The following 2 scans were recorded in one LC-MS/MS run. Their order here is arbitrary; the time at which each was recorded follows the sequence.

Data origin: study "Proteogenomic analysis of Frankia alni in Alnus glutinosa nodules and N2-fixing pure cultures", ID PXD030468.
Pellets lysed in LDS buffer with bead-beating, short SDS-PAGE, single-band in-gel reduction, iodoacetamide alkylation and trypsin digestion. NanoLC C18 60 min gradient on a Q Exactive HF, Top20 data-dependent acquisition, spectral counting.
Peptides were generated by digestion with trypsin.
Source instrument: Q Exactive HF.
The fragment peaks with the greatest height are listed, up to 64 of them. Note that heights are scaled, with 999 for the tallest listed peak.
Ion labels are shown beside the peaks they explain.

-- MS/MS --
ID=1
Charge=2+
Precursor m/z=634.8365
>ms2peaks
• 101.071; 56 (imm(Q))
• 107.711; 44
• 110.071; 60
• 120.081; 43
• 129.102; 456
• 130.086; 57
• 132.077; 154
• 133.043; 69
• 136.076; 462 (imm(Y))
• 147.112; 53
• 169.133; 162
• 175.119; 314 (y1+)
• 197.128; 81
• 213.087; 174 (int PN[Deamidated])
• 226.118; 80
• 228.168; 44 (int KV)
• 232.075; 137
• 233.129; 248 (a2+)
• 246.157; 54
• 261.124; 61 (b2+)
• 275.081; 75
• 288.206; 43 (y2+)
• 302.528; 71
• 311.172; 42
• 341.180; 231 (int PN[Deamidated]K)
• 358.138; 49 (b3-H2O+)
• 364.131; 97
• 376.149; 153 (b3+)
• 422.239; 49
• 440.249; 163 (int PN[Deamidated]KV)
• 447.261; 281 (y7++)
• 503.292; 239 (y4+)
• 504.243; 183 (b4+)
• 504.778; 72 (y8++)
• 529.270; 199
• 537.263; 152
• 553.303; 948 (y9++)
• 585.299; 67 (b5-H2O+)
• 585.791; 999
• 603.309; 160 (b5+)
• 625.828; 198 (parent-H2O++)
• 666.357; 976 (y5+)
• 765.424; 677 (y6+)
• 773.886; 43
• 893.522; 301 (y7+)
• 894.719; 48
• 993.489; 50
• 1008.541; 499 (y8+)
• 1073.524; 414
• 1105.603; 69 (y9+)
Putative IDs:
1) YPN[Deamidated]KVYSQLR [99%]
Elution time: 25.0 minutes

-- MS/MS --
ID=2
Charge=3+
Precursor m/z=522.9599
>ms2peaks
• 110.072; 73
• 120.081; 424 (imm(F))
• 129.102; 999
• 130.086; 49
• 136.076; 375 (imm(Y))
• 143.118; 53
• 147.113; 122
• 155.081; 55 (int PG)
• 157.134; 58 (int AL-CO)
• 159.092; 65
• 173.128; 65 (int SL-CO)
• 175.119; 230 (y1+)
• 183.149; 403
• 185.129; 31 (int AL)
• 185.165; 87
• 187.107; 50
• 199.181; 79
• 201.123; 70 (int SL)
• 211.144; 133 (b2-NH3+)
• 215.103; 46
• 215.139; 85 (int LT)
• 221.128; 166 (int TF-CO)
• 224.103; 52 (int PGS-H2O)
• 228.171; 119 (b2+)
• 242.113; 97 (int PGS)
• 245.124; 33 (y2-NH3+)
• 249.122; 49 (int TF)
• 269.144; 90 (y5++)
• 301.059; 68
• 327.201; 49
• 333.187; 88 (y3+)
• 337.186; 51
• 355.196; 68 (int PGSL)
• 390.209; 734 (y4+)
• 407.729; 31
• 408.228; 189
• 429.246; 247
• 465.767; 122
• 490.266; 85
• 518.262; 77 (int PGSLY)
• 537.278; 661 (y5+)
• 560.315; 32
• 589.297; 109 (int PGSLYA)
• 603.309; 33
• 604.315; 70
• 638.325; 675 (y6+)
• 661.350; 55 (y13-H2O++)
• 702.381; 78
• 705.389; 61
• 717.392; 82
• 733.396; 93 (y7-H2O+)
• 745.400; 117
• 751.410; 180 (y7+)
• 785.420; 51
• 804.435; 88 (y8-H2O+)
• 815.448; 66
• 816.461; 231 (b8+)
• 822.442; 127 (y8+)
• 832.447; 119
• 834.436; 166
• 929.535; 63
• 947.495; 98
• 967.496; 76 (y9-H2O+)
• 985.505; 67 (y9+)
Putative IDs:
1) VKPGSLYALTFGASR [99%]
Elution time: 46.4 minutes